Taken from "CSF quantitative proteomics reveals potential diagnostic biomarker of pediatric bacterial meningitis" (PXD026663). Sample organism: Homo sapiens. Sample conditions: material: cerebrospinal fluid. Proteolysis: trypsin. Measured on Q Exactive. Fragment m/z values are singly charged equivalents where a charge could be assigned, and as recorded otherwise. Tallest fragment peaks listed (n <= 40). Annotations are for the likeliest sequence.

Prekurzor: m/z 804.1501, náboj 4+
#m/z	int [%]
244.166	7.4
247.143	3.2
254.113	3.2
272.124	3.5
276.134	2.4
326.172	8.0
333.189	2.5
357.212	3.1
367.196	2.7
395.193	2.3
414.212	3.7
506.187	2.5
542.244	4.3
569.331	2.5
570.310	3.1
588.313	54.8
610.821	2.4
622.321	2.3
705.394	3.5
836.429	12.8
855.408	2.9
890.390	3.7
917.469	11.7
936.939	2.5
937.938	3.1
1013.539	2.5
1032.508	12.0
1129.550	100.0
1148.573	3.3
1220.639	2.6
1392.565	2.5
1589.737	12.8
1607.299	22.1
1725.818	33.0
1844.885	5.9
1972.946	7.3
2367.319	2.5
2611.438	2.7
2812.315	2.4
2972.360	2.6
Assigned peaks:
- y2, 333.189
- y5, 588.313
- y8, 917.469
- y9, 1032.508
- y10, 1129.550
- b5, 705.394
- b6, 836.429
- b10, 1220.639
- b10^2, 610.821
- b14, 1725.818
- b15^2, 936.939
- y5-18, 570.310
- prec^2, 1607.299
- internal FV, 247.143
- internal PSS-18, 254.113
- internal PSS, 272.124
- internal FQ, 276.134
- internal IPD, 326.172
- internal KEV, 357.212
- internal FQDD, 506.187
- internal PDISE, 542.244
Peptide: (cam)-KKEVYMPSSIFQDDFVIPDISEPGTWK (doubtful, 15%) or KK(cam)EVYMPSSIFQDDFVIPDISEPGTWK (doubtful, 10%) or K(cam)KEVYMPSSIFQDDFVIPDISEPGTWK (doubtful, 5%) or KKE(cam)VYMPSSIFQDDFVIPDISEPGTWK (doubtful, 5%)
Observed mass: 3212.571 Da